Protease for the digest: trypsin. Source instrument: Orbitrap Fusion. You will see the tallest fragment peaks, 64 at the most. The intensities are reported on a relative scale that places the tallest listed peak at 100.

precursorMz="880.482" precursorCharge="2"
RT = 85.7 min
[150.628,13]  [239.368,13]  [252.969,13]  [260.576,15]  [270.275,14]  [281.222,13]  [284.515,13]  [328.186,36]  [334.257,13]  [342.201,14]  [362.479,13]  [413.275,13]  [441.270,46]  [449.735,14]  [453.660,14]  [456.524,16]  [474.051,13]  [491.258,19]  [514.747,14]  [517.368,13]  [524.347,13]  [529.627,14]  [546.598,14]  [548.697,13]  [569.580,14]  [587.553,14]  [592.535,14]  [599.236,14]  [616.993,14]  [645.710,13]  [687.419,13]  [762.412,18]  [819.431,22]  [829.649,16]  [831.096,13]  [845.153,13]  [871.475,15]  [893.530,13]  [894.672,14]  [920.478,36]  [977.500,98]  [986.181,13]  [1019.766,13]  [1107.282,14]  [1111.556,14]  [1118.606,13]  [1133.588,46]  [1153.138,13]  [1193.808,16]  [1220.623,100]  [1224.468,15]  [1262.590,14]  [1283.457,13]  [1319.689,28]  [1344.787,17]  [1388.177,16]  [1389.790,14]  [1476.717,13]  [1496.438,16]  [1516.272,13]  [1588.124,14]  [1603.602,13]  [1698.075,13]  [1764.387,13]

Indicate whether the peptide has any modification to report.
No modifications to list.

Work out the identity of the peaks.
y5 (491.258) | y8 (762.412) | y9 (819.431) | y10 (920.478) | y11 (977.500) | y13 (1133.588) | y14 (1220.623) | y15 (1319.689) | b3 (328.186) | b4 (441.270) | a4 (413.275) | precursor-H2O++ (871.475) | int DIL (342.201)

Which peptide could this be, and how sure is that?
VDILVSGVGTGGTITGTGR, probability 99%